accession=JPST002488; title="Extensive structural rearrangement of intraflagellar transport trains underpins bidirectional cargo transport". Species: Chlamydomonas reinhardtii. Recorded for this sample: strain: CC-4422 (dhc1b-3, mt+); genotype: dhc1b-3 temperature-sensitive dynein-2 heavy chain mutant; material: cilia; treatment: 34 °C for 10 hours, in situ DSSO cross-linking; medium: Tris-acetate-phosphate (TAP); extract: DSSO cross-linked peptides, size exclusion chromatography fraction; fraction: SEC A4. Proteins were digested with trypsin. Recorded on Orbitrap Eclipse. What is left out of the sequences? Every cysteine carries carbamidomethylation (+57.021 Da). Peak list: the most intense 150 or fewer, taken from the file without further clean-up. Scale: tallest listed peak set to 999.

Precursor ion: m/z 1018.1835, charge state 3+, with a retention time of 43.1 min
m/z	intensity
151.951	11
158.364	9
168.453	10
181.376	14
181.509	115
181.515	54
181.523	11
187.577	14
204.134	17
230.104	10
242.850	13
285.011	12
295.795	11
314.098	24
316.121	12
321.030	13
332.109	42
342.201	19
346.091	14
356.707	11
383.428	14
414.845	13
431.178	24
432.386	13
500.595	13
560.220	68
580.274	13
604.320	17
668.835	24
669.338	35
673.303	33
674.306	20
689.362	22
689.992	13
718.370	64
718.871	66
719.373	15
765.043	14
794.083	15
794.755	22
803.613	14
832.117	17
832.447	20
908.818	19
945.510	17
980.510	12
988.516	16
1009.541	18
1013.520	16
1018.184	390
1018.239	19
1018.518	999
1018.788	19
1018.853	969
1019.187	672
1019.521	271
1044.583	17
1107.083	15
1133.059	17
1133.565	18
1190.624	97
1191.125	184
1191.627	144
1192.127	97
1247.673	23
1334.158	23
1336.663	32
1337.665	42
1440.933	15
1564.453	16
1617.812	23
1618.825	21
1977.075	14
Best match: DSEVELPAGHAAVIIDVPNHEAVWDLAGK [good, 90%]
Formula: C136H210N36O44
Calculated mass: 3051.5302 Da
Mass error: -0.5 ppm
Explained intensity: 81%
Cleavages seen: 11 of 28
From protein: Thioredoxin domain-containing protein (CHLRE_02g093750v5, A0A2K3E1G0)
Organism: Chlamydomonas reinhardtii
Observed mass: 3051.529 Da
Labelled peaks: 1018.518 = parent+++ isotope | 1018.853 = parent+++ 2nd isotope | 1019.187 = parent+++ 3rd isotope | 1018.184 = parent+++ | 1191.125 = y23++ isotope | 1191.627 = y23++ 2nd isotope | 1192.127 = y23++ 3rd isotope | 1190.624 = y23++ | 560.220 = b5 | 718.871 = y13++ isotope | 718.370 = y13++ | 1337.665 = y12 isotope | 332.109 = b3 | 669.338 = y12++ isotope | 673.303 = b6 | 1336.663 = y12 | 314.098 = b3-H2O | 431.178 = b4 | 668.835 = y12++ | 1617.812 = b16 | 689.362 = y6 | 1618.825 = b16 isotope | 674.306 = b6 isotope | 342.201 = internal VEL | 1009.541 = y19++ | 1133.565 = b22++ isotope | 1133.059 = b22++ | 204.134 = y2 | 988.516 = y9 | 719.373 = y13++ 2nd isotope | 580.274 = b12-H2O++